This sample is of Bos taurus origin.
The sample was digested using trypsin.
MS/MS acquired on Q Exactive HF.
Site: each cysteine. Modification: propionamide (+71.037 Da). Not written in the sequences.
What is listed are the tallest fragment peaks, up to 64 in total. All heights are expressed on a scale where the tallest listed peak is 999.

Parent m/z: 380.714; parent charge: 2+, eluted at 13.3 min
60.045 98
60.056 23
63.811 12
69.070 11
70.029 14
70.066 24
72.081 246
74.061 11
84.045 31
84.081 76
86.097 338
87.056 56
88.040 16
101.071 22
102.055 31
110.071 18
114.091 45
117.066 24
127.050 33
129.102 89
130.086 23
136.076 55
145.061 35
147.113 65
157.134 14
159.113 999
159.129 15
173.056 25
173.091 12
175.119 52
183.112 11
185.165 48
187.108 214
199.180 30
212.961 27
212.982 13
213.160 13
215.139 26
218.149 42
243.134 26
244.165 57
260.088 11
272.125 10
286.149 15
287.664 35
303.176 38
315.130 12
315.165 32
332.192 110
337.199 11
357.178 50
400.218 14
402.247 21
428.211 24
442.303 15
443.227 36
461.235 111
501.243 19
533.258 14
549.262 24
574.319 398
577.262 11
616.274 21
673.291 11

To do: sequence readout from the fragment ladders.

Precursor m/z = 380.714, charge = 2+, neutral mass = 759.413 Da.

From a start of water plus a proton (19.018), the y ions read from the C-terminal end:
y1 147.113: +128.095 = K
y2 218.149: +71.036 = A
y3 332.192: +114.043 = N
y4 461.235: +129.043 = E
y5 574.319: +113.084 = L/I
Last y ion to whole peptide (MH+): 186.10 = a gap that may be S + V (this step gives no order)

Sequence with mass gaps: [186.10 Da]LENAK. Mass does not tell L from I, so L stands for either.

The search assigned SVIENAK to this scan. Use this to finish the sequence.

186.10 Da is SV, whose residues add up to 186.100.
Whole peptide: calculated 759.413 Da, measured 759.413.

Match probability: 0.99
Fragment annotation: a1 at 60.045; imm. V at 72.081; imm. E-H2O at 84.045; imm. K-NH3 at 84.081; imm. L/I at 86.097; imm. N at 87.056; imm. E at 102.055; y1-H2O at 129.102; y1-NH3 at 130.086; y1 at 147.113; a2 at 159.113; internal-VI-CO at 185.165; b2 at 187.108; internal-VI at 213.160; internal-IE-CO at 215.139; y2 at 218.149; internal-IE at 243.134; y5^2+ at 287.664; internal-ENA at 315.130; y3-NH3 at 315.165; y3 at 332.192; y6^2+ at 337.199; internal-IEN at 357.178; internal-IENA at 428.211; y4-H2O at 443.227; y4 at 461.235; y5 at 574.319